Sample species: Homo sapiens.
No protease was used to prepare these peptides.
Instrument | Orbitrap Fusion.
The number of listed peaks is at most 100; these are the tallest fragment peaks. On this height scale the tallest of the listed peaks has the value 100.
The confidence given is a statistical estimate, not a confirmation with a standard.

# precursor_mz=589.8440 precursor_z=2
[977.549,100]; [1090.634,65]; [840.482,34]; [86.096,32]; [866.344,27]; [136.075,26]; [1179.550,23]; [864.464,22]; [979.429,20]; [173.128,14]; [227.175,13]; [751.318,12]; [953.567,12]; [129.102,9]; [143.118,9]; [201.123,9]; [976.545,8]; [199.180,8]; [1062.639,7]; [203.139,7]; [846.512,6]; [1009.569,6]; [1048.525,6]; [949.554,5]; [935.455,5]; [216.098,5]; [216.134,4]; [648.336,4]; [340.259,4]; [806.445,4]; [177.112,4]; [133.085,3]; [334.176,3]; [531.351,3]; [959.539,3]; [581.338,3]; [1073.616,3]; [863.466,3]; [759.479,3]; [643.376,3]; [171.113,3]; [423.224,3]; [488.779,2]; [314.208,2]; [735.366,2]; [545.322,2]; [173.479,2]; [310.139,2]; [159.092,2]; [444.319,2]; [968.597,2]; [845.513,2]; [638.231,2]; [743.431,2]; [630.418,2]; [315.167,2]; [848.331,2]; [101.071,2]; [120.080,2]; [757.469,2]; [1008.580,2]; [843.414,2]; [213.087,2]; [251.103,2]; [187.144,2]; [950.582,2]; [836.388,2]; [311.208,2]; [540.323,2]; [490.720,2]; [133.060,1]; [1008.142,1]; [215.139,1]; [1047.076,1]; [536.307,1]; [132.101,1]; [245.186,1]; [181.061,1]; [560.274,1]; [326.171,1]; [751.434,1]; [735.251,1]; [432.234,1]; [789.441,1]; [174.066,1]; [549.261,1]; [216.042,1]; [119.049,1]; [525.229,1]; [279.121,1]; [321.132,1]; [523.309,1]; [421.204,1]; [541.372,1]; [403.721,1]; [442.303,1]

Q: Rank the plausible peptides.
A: GLYSQVSKLLA [99%]

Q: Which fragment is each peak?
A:
Imm-L/I: 86.096
Imm-Q: 101.071
Imm-Y: 136.075
a2: 143.118
b2: 171.113
y2: 203.139
internal SQV: 315.167
b3: 334.176
b4: 421.204
b8-H2O^2+: 423.224
b8^2+: 432.234
internal SKLL: 442.303
y4: 444.319
b9^2+: 488.779
y5: 531.351
b10-H2O^2+: 536.307
b10^2+: 545.322
b5: 549.261
prec-NH3^2+: 581.338
y6: 630.418
b6: 648.336
b7: 735.366
y8: 845.513
b8: 863.466
b9: 976.545
y9: 1008.580

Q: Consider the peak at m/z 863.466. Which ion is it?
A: The peak at m/z 863.466 is b8: the first 8 residues (GLYSQVSK), charge 1+.